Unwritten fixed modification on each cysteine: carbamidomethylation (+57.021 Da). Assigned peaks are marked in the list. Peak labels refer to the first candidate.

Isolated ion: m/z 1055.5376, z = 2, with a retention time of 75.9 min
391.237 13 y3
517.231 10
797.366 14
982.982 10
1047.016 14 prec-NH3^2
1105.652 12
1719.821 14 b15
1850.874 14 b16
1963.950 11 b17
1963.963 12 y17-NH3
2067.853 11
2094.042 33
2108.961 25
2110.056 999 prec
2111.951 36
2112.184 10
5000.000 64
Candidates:
#1 EEVQGSNGWFRMGKLMIK (low, 45%)
#2 STDINSEQMPLKDFIMIK (very low, 15%)
Another sequence also explains some of the peaks.
Observed mass: 2109.061 Da

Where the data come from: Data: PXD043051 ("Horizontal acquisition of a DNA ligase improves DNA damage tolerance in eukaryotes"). The specimen is from Adineta vaga. The sample: material: whole animal soluble protein extract. Proteolysis was carried out with trypsin. The spectra were recorded on timsTOF Pro.